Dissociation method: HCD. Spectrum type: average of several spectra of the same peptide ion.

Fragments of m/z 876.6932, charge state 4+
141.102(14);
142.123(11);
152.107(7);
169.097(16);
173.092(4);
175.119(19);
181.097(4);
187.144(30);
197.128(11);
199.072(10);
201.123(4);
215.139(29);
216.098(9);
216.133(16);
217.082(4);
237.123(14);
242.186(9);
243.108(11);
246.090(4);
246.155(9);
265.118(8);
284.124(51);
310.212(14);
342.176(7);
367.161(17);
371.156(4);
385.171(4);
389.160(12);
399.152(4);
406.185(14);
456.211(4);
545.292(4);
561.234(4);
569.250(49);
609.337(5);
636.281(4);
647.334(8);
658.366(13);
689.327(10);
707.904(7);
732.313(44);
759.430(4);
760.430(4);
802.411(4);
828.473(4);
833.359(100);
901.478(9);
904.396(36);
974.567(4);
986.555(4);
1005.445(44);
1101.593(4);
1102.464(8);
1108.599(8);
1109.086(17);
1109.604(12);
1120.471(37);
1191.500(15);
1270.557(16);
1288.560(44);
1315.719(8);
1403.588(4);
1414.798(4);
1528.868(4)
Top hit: LTISKDTSKNQVVLKVTNMDPADTATYYC[Carbamidomethyl]AR - secure
Formula: C150H247N41O51S2
Theoretical neutral mass: 3502.7436 Da
Bonds covered: 16 of 30
Order taken from the database: L1-T2, I3-T7, S8-V12, L14-M19
Matched peaks: 175.12 -> y1+, 246.16 -> y2+, 406.19 -> y3+, 569.25 -> y4+, 732.31 -> y5+, 833.36 -> y6+, 904.40 -> y7+, 1005.45 -> y8+, 1120.47 -> y9+, 1191.50 -> y10+, 1288.56 -> y11+, 1403.59 -> y12+, 215.14 -> b2+, 759.43 -> b7+, 1315.72 -> b12+, 1414.80 -> b13+, 707.90 -> b13++, 1108.60 -> b20++, 389.16 -> y3-NH3+, 1102.46 -> y9-H2O+, 1270.56 -> y11-H2O+, 197.13 -> b2-H2O+, 310.21 -> b3-H2O+, 187.14 -> a2+, 141.10 -> internal PA-CO, 169.10 -> internal PA, 173.09 -> internal TA, 199.07 -> internal DT-H2O, 201.12 -> internal IS, 216.10 -> internal TN, 216.13 -> internal SK, 217.08 -> internal DT, 237.12 -> internal TY-CO, 242.19 -> internal LK, 243.11 -> internal NQ, 246.09 -> internal NM, 265.12 -> internal TY, 284.12 -> internal DPA, 342.18 -> internal NQV, 385.17 -> internal PADT, 399.15 -> internal DPAD, 456.21 -> internal PADTA, 1109.09 -> b20++ isotope, 1109.60 -> b20++ 2nd isotope